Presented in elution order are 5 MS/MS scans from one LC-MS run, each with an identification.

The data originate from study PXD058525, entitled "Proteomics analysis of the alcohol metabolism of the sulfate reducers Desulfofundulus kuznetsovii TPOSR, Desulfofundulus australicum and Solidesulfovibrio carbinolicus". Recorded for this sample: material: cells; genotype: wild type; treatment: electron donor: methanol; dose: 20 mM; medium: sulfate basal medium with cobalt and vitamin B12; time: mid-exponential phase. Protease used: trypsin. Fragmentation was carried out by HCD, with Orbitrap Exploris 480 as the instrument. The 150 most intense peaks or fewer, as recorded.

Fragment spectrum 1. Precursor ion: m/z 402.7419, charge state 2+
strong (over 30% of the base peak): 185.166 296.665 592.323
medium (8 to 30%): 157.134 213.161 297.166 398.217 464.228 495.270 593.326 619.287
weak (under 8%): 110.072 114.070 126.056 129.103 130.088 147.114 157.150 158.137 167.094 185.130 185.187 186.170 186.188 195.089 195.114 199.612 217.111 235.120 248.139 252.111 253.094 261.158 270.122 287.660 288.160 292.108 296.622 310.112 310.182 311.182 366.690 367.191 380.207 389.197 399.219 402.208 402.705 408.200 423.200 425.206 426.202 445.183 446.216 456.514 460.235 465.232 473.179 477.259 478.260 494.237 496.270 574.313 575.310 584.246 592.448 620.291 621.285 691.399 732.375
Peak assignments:
147.114 → y1 +K
261.158 → y3 +GG
398.217 → y4 +H
199.612 → y4++
495.270 → y5 +P
248.139 → y5++
592.323 → y6 +P
296.665 → y6++
691.399 → y7 +V
213.161 → b2 +LV
129.103 → y1-H2O
130.088 → y1-NH3
380.207 → y4-H2O
185.166 → a2
167.094 → int HG-CO
195.089 → int HG
195.114 → int PP
235.120 → int PH
252.111 → int HGG
389.197 → int PPHG
446.216 → int PPHGG
110.072 → imm. H
186.170 → a2 isotope
297.166 → y6++ isotope
399.219 → y4 isotope
496.270 → y5 isotope
593.326 → y6 isotope
Top candidate: LVPPHGGK (prob. 0.99)
Modifications: none
Intensity explained: 74%
Probably mixed in: AIGHDYK (2+, m/z 402.21): b2 185.130, y3 425.206, b5 494.237, y5 619.287, y6 732.375

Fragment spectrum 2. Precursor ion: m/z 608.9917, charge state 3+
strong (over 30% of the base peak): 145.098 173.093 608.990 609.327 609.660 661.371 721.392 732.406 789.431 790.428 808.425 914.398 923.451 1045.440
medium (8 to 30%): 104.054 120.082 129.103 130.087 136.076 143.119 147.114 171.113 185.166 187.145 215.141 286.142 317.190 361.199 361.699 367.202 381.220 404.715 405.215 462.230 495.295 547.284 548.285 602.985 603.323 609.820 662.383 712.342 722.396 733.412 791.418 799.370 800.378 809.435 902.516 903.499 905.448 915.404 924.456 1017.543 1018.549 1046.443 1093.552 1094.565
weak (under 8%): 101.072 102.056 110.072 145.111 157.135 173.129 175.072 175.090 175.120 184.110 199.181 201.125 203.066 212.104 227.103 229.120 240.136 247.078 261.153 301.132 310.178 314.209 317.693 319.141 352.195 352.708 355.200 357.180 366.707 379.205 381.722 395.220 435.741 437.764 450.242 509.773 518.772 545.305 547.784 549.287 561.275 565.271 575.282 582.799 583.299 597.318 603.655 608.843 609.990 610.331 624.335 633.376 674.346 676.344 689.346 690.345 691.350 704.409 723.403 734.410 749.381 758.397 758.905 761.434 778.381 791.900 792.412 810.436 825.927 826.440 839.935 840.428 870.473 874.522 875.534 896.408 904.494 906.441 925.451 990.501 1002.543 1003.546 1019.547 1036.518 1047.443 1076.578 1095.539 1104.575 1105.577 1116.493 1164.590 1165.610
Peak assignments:
147.114 → y1 +K
310.178 → y2 +Y
367.202 → y3 +G
495.295 → y4 +K
624.335 → y5 +E
721.392 → y6 +P
361.199 → y6++
808.425 → y7 +S
404.715 → y7++
923.451 → y8 +D
462.230 → y8++
518.772 → y9++ +L
1093.552 → y10 +G
547.284 → y10++
1164.590 → y11 +A
582.799 → y11++
548.285 → b4
661.371 → b5 +L
732.406 → b6 +A
366.707 → b6++
789.431 → b7 +G
395.220 → b7++
902.516 → b8 +L
1017.543 → b9 +D
1104.575 → b10 +S
758.397 → b14++
839.935 → b15++ +Y
129.103 → y1-H2O
130.087 → y1-NH3
352.195 → y6-H2O++
905.448 → y8-H2O
184.110 → b3-H2O++
633.376 → a5
704.409 → a6
761.434 → a7
874.522 → a8
1076.578 → a10
602.985 → parent-H2O+++
608.990 → parent+++
143.119 → int GL-CO
171.113 → int GL
175.072 → int DS-CO
201.125 → int LD-CO
203.066 → int DS
227.103 → int PE
229.120 → int LD
286.142 → int GLD
355.200 → int PEK
357.180 → int AGLD
405.215 → int YLAG
575.282 → int PEKGY
102.056 → imm. E
136.076 → imm. Y
361.699 → y6++ isotope
547.784 → y10++ isotope
549.287 → b4 isotope
583.299 → y11++ isotope
603.323 → parent-H2O+++ isotope
603.655 → parent-H2O+++ 2nd isotope
609.327 → parent+++ isotope
609.660 → parent+++ 2nd isotope
609.990 → parent+++ 3rd isotope
722.396 → y6 isotope
723.403 → y6 2nd isotope
733.412 → b6 isotope
734.410 → b6 2nd isotope
758.905 → b14++ isotope
790.428 → b7 isotope
809.435 → y7 isotope
810.436 → y7 2nd isotope
924.456 → y8 isotope
925.451 → y8 2nd isotope
1018.549 → b9 isotope
1019.547 → b9 2nd isotope
1105.577 → b10 isotope
Top candidate: IRDYLAGLDSPEKGYK (prob. 0.99)
Modifications: none
Intensity explained: 65%
Probably mixed in: TAMDSFDATMK (2+, m/z 609.27): b2 173.093, y3 379.205, y4 450.242, y5 565.271, y6 712.342, y7 799.370, y8 914.398, y9 1045.440

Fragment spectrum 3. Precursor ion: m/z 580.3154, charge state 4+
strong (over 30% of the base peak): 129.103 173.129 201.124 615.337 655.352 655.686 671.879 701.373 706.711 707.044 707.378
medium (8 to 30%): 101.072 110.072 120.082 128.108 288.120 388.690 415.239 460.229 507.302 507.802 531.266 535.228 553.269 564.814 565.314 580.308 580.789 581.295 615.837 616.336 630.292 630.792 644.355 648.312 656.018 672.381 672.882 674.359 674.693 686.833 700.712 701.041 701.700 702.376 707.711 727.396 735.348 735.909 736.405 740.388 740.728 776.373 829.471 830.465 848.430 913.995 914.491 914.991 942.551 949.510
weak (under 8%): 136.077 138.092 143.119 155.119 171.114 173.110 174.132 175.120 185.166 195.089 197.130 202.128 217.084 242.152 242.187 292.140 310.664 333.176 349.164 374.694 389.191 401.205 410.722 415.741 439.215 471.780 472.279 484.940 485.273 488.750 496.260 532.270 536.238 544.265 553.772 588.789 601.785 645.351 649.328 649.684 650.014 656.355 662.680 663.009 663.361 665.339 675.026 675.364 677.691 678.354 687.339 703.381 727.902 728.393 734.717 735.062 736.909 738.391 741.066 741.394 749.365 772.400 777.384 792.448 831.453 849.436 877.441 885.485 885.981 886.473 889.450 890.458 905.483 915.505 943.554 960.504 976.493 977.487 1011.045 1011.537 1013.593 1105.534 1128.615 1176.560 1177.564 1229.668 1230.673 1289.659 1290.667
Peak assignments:
175.120 → y1 +R
460.229 → y4 +GNN
531.266 → y5 +A
644.355 → y6 +L
701.373 → y7 +G
829.471 → y8 +K
415.239 → y8++
942.551 → y9 +L
471.780 → y9++
1013.593 → y10 +A
507.302 → y10++
1128.615 → y11 +D
564.814 → y11++
1229.668 → y12 +T
615.337 → y12++
671.879 → y13++ +L
735.909 → y14++ +Q
792.448 → y15++ +I
885.485 → y17++ +GE
913.995 → y18++ +G
655.352 → y19+++ +H
1011.045 → y20++ +G
674.359 → y20+++
706.711 → y21+++ +P
740.388 → y22+++ +T
201.124 → b2 +VT
735.348 → b8
848.430 → b9 +I
976.493 → b10 +Q
488.750 → b10++
663.361 → y13-NH3++
727.396 → y14-NH3++
905.483 → y18-NH3++
949.510 → b20-H2O++
173.129 → a2
143.119 → int GL-CO
171.114 → int GL
195.089 → int GH
217.084 → int TD
242.152 → int IQ
242.187 → int LK
288.120 → int TDA
292.140 → int PGH
349.164 → int PGHG
401.205 → int LTDA
535.228 → int PGHGGE
101.072 → imm. Q
110.072 → imm. H
174.132 → a2 isotope
202.128 → b2 isotope
415.741 → y8++ isotope
472.279 → y9++ isotope
507.802 → y10++ isotope
532.270 → y5 isotope
565.314 → y11++ isotope
615.837 → y12++ isotope
616.336 → y12++ 2nd isotope
655.686 → y19+++ isotope
656.018 → y19+++ 2nd isotope
656.355 → y19+++ 3rd isotope
672.381 → y13++ isotope
672.882 → y13++ 2nd isotope
674.693 → y20+++ isotope
675.026 → y20+++ 2nd isotope
675.364 → y20+++ 3rd isotope
702.376 → y7 isotope
703.381 → y7 2nd isotope
707.044 → y21+++ isotope
707.378 → y21+++ 2nd isotope
707.711 → y21+++ 3rd isotope
727.902 → y14-NH3++ isotope
736.405 → y14++ isotope
736.909 → y14++ 2nd isotope
740.728 → y22+++ isotope
741.066 → y22+++ 2nd isotope
849.436 → b9 isotope
885.981 → y17++ isotope
914.491 → y18++ isotope
914.991 → y18++ 2nd isotope
943.554 → y9 isotope
1011.537 → y20++ isotope
1230.673 → y12 isotope
Top candidate: VTPGHGGEIQLTDALKGLAGNNR (prob. 0.99)
Modifications: none
Intensity explained: 72%

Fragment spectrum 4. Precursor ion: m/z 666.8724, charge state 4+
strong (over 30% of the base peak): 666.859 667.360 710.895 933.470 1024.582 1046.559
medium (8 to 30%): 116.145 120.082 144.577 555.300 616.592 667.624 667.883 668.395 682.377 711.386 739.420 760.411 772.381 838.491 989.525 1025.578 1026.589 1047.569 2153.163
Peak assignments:
555.300 → y5
739.420 → y7 +AL
838.491 → y8 +V
1024.582 → y9 +W
682.377 → y12++ +PEL
710.895 → y13++ +G
760.411 → y14++ +V
933.470 → b9
1046.559 → b10 +L
1025.578 → y9 isotope
1026.589 → y9 2nd isotope
1047.569 → b10 isotope
Top candidate: KTSVEGPYALVVGPELWVALSGHVR (prob. 0.90)
Modifications: none
Intensity explained: 44%

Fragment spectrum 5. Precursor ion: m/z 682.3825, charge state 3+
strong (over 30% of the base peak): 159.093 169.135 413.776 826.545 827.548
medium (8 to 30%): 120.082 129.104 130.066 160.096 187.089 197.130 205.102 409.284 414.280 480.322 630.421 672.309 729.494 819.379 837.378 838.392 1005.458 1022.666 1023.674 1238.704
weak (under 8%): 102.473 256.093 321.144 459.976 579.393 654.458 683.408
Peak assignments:
630.421 → y6
729.494 → y7 +V
826.545 → y8 +P
413.776 → y8++
1022.666 → y10 +PV
837.378 → b8
129.104 → y1-H2O
672.309 → b7-H2O
819.379 → b8-H2O
1005.458 → b9-H2O
205.102 → a2
169.135 → int PV-CO
197.130 → int PV
409.284 → int PVVL
480.322 → int PVVLA
579.393 → int PVVLAV
120.082 → imm. F
159.093 → imm. W
160.096 → imm. W isotope
414.280 → y8++ isotope
827.548 → y8 isotope
1023.674 → y10 isotope
Top candidate: MTLADGTFWPVPVVLAVTK (prob. 0.90)
Modifications: none
Intensity explained: 86%